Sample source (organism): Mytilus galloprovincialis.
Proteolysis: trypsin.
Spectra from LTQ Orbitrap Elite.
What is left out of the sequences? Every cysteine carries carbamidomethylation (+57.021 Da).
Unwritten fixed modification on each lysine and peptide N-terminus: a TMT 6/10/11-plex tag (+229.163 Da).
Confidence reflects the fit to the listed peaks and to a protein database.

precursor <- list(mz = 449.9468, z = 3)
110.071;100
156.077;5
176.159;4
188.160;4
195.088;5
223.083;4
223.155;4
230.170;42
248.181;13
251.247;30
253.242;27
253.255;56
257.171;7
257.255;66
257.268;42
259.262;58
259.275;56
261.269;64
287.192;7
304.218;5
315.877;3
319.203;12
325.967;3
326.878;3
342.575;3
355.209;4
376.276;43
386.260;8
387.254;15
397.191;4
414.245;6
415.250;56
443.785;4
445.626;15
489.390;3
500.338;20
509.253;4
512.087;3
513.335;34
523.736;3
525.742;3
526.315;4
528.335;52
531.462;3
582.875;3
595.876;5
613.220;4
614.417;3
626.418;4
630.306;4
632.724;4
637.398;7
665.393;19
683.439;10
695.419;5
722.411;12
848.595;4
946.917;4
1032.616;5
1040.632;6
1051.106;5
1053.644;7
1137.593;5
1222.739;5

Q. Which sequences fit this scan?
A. GQLHGIHK (99%)

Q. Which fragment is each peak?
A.
110.07: Imm-H
415.25: b2
528.34: b3
376.28: y1
230.17: whole tag
513.34: y2
500.34: a3
665.39: b4
387.25: a2
722.41: b5
683.44: y4
287.19: b1
257.17: y2²⁺
637.40: a4
626.42: y3

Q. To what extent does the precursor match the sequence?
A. The error is -0.2 ppm relative to the theoretical m/z of 449.9469.

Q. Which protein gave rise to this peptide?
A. Uncharacterized protein (MGAL_10B015329, A0A8B6FEK6), residues 56 to 63.

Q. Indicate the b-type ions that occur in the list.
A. b1, b2, b3, b4 and b5.